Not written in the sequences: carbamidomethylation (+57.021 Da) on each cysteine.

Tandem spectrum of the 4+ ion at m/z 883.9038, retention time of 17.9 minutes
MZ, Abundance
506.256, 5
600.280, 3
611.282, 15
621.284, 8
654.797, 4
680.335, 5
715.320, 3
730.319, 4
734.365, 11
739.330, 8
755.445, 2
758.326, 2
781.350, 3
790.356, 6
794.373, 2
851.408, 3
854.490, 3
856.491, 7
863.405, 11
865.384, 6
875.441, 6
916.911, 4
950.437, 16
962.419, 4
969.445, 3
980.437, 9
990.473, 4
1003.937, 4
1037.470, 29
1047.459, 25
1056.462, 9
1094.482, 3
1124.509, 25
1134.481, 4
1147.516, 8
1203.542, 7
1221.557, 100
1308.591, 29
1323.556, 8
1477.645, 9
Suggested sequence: GLSDGLHNADGGGGDGKAPSSSSSLSPSSSELDETTR (prob. 90%)
Chemical formula: C140H226N44O63
Monoisotopic mass: 3531.5833 Da
Error: +0.8 ppm
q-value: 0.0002
Protein match: Uncharacterized protein (PPAR00522_LOCUS10826, A0A7S0UX72)
Order not fixed by the main ion series: G1-H7, A9-D10, G13-D15, G16-A18, P19-S24, E34-R37
Annotation: 1221.557 -> y11, 1308.591 -> y12, 1037.470 -> b11, 1047.459 -> b24-H2O²⁺, 1124.509 -> y10, 950.437 -> y8, 611.282 -> y11²⁺, 734.365 -> y6, 863.405 -> y7, 980.437 -> b10, 1056.462 -> b24²⁺, 1147.516 -> b26-H2O²⁺, 1323.556 -> b15, 621.284 -> y5, 1203.542 -> y11-H2O, 790.356 -> b18²⁺, 680.335 -> b7, 506.256 -> y4, 1134.481 -> b13-NH3, 654.797 -> y12²⁺, 1003.937 -> b23-H2O²⁺, 916.911 -> b21-H2O²⁺, 962.419 -> b10-H2O, 1094.482 -> b12, 781.350 -> b18-H2O²⁺, 794.373 -> b8

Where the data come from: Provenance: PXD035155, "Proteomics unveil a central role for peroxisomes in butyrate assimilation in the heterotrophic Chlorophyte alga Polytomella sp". In terms of species, the sample is from Polytomella sp. SAG 198.80. Experimental condition: strain: SAG 198.80; material: cells; medium: HAP medium with acetate (1 gC/L); time: exponential growth phase. The proteins were cleaved with trypsin. The peptides were measured on Q Exactive HF.